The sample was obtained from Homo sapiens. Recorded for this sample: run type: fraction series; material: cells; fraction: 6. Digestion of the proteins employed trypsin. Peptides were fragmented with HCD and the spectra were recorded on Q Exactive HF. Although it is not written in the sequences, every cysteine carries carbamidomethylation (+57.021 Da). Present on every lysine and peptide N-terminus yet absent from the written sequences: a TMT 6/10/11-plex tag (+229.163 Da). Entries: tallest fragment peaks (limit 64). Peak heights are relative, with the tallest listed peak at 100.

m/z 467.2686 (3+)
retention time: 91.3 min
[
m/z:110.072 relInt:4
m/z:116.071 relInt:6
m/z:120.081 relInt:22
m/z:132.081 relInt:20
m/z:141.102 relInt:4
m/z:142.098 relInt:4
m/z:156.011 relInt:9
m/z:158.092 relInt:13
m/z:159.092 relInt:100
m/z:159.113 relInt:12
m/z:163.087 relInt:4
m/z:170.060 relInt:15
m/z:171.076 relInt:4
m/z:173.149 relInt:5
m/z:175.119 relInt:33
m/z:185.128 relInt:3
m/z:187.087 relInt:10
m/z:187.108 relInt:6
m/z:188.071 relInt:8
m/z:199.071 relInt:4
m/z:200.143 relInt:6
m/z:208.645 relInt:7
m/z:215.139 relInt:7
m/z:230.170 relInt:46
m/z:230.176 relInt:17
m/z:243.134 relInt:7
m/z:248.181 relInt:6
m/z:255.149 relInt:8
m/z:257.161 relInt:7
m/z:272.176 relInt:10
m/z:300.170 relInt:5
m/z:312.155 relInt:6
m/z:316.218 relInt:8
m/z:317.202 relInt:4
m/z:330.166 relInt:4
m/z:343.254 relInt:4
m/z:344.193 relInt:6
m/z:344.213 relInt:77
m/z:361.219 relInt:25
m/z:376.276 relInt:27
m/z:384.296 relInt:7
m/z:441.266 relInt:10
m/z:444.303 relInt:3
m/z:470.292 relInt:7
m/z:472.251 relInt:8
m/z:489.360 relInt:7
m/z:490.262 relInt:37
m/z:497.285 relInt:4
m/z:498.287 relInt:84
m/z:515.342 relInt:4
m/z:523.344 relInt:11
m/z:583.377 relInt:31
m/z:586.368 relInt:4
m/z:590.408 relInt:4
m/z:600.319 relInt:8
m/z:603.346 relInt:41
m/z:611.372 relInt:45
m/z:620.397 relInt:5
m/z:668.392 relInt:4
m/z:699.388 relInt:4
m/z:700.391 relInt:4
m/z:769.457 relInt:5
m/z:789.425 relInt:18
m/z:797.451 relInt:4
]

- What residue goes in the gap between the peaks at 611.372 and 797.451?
  The peaks are 186.079 apart, matching tryptophan (W) with residue mass 186.079.

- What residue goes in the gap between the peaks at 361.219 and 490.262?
  They sit 129.043 apart, and that matches glutamate (E) (residue mass 129.043).

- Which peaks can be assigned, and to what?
  m/z 158.092: y1-NH3
m/z 159.092: immonium W
m/z 159.113: internal SV-CO
m/z 175.119: y1
m/z 187.108: internal SV
m/z 215.139: internal LE-CO
m/z 230.170: cleaved tag
m/z 243.134: internal LE
m/z 257.161: y2-NH3
m/z 272.176: internal LW-CO
m/z 300.170: internal LW
m/z 312.155: internal LES-H2O
m/z 316.218: a1
m/z 330.166: internal LES
m/z 344.193: y3-NH3
m/z 344.213: b1
m/z 361.219: y3
m/z 441.266: b2
m/z 470.292: a3
m/z 472.251: y4-H2O
m/z 490.262: y4
m/z 498.287: b3
m/z 583.377: a4
m/z 603.346: y5
m/z 611.372: b4
m/z 769.457: a5
m/z 789.425: y6
m/z 797.451: b5

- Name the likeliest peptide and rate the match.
  NPGLWLESVR (confident)

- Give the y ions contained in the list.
  y1, y3, y4, y5 and y6.

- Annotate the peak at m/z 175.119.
  The peak at m/z 175.119 is assigned to y1, which represents the last residue (R), charge 1+.